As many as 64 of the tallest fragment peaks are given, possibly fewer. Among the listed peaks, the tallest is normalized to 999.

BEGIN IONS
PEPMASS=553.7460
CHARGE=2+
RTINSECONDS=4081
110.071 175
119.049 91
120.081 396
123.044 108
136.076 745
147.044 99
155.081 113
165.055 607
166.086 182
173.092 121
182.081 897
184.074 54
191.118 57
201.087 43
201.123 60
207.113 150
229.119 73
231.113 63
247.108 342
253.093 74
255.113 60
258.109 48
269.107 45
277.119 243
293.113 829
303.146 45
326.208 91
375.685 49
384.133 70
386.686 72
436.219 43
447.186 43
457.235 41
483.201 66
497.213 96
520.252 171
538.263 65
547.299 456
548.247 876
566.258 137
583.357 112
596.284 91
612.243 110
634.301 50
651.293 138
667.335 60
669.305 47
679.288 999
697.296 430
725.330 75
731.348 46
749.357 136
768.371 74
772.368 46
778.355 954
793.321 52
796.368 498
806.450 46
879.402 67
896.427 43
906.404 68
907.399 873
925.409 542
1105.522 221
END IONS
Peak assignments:
182.08	y1
793.32	y6
906.40	y7
201.09	b2
566.26	b5
697.30	b6
796.37	b7
925.41	b8
293.11	y2-H2O
548.25	b5-H2O
679.29	b6-H2O
778.36	b7-H2O
907.40	b8-H2O
173.09	a2
538.26	a5
669.31	a6
768.37	a7
201.12	internal LD-CO
229.12	internal LD
253.09	internal DH
269.11	internal HM
384.13	internal DHM
483.20	internal DHMV
110.07	imm(H)
136.08	imm(Y)
Proposed sequence: EALDHMVEY
Certainty: 0.99
Mods: none; Molecular formula: C48H71N11O17S; Share of listed intensity explained: 64%; Cleavages seen: 6 of 8; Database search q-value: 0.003; Protein's organism: Homo sapiens

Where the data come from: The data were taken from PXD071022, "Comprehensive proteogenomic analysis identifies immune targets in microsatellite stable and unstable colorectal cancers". The origin of the sample is Homo sapiens. No protease was added before measurement. Mass spectrometer: Orbitrap Ascend.